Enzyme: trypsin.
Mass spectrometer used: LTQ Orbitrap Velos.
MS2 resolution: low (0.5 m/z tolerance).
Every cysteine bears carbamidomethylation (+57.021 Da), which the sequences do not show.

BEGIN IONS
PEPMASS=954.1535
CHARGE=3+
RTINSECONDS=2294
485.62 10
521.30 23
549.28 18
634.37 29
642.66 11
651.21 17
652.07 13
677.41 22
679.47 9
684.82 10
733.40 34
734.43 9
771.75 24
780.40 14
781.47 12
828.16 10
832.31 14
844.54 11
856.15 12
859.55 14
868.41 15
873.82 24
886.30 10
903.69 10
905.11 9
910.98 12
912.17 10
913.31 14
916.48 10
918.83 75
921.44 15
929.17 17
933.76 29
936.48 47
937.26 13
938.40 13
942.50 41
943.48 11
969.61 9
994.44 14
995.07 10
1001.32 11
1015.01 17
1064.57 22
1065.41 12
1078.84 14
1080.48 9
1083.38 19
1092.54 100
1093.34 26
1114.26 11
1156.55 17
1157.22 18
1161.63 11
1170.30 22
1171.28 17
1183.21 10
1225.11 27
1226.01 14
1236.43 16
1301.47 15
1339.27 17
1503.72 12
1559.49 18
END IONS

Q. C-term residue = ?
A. R, that is, arginine.

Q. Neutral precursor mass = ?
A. Evaluating 3 × (m/z − 1.00728) gives 2859.439 Da.

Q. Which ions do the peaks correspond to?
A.
| m/z | ion |
|---|---|
| 521.30 | y(4) |
| 634.37 | y(5) +I |
| 733.40 | y(6) +V |
| 969.61 | y(8) +HV |
| 1503.72 | y(13) |
| 844.54 | y(15)(2+) +AL |
| 994.44 | y(17)(2+) +YH |
| 1092.54 | y(19)(2+) +PV |
| 1225.11 | y(21)(2+) +HK |
| 549.28 | b(5) |
| 677.41 | b(6) +K |
| 679.47 | b(12)(2+) |
| 780.40 | b(14)(2+) +SD |
| 1015.01 | b(18)(2+) |
| 1064.57 | b(19)(2+) +V |
| 1114.26 | b(20)(2+) +V |
| 1236.43 | b(22)(2+) +IM |
| 1161.63 | b(21)-H2O(2+) |
| 1156.55 | y(20)(2+) or b(10)-NH3 |
| 734.43 | y(6) iso1 |

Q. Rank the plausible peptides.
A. LQGLHKPVYHALSDCGDHVVIMNTR, probability 0.99

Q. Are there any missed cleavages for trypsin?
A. No.

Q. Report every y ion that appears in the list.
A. y4, y5, y6, y8, y13, y15, y17, y19 and y21.

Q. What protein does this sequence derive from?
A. Large ribosomal subunit protein uL13m (MRPL13, Q9BYD1), residues 39 to 63.